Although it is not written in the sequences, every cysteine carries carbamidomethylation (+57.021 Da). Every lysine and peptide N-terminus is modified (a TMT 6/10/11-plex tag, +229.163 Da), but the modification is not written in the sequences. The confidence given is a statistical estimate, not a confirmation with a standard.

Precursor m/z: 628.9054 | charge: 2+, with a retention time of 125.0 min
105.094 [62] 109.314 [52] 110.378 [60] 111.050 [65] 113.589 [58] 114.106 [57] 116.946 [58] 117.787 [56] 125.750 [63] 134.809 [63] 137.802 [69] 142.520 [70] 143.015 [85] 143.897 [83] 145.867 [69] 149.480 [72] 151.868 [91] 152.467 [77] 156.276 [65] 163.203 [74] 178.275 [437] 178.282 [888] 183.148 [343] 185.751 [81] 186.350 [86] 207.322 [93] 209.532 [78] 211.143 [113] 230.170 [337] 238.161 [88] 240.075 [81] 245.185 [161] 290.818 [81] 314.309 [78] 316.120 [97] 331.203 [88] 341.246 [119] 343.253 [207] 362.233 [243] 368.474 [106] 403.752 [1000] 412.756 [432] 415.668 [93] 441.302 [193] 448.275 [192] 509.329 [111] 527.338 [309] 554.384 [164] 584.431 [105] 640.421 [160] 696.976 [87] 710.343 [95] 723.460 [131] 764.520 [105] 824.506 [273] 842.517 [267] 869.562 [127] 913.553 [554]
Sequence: IPSLTTAVLL (confident)
Molecular formula: C56[13C]4H106N11[15N]O16
Calculated monoisotopic mass: 1255.7954 Da
Backbone bonds with an ion: 6 of 9
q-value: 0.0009
Protein: Hepatocyte growth factor activator serine proteases (HGFAC, Q6QNF4)
Observed mass: 1255.796 Da
Specificity: one end was not made by the enzyme
Order not shown by the fragments: P2-S3
Identified fragments: 230.170 [whole tag], 245.185 [y_2], 343.253 [b_1], 509.329 [b_3-H2O], 527.338 [b_3], 640.421 [b_4], 723.460 [b_5-H2O], 824.506 [b_6-H2O], 842.517 [b_6], 913.553 [b_7]

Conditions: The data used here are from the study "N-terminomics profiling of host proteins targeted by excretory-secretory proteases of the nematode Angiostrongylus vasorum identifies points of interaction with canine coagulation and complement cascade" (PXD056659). The study's record names Canis lupus familiaris and Angiostrongylus vasorum. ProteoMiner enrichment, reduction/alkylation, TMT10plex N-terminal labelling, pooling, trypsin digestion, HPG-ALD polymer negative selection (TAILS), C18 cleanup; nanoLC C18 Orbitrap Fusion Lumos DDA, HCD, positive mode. Sample conditions: material: plasma (citrate); health: healthy; tmt channels: Angiostrongylus vasorum ESP-treated and PBS control, 5 dogs each; extract: post-polymer N-terminal peptides (TAILS). The protein sample was treated with trypsin for digestion. The fragmentation method was HCD, and the measurements were made on Orbitrap Fusion Lumos.